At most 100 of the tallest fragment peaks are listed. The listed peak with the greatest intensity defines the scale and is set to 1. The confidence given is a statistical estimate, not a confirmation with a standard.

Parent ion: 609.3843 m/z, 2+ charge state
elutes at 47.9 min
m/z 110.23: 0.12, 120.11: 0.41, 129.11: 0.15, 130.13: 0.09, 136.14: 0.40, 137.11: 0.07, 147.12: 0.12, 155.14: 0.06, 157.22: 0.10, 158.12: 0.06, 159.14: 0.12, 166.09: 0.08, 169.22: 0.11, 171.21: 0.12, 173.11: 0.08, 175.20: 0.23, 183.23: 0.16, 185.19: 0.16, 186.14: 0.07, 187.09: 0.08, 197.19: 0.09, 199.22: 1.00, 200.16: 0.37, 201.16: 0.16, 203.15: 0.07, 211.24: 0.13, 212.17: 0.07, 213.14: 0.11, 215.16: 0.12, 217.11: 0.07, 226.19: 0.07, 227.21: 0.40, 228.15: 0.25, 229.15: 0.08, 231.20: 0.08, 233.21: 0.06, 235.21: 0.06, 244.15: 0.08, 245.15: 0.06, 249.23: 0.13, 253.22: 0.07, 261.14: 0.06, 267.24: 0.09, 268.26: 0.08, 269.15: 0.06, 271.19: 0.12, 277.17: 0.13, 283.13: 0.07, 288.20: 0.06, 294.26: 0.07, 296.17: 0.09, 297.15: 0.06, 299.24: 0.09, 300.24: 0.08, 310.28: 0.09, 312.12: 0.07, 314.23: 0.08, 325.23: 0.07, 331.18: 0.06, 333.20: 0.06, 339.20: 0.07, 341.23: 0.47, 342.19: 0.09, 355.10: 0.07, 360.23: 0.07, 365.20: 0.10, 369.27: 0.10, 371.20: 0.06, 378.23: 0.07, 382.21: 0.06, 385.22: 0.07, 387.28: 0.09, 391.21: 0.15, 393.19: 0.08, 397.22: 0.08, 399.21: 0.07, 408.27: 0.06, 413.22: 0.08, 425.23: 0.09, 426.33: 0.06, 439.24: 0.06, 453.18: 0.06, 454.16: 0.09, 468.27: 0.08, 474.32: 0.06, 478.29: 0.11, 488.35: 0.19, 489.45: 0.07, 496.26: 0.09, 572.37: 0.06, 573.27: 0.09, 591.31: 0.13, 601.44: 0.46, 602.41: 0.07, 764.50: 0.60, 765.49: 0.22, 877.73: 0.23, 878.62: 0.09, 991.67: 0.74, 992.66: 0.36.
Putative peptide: LINLYITVIR (very strong, 99%)
PTMs: none
Precursor error: -0.2 ppm
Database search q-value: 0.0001
Neutral mass: 1216.754 Da
Explained peaks: 199.22 is a2+ | 991.67 is y8+ | 764.50 is y6+ | 341.23 is b3+ | 601.44 is y5+ | 227.21 is b2+ | 136.14 is imm(Y) | 992.66 is y8+ iso1 | 175.20 is y1+ | 877.73 is y7+ | 765.49 is y6+ iso1 | 488.35 is y4+ | 271.19 is y2-NH3+ | 369.27 is y3-H2O+ | 157.22 is y1-H2O+ | 387.28 is y3+ | 878.62 is y7+ iso1 | 489.45 is y4+ iso1 | 602.41 is y5+ iso1 | 288.20 is y2+

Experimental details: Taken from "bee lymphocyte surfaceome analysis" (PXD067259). The sample analysed here came from Apis mellifera. Experimental condition: material: hemocytes; extract: cell-surface tryptic shaving peptides. Proteolytic enzyme: trypsin. The measurements used Orbitrap Exploris 240 as the mass spectrometer and HCD for fragmentation. Fragment masses are of low resolution, good to about 0.5 m/z.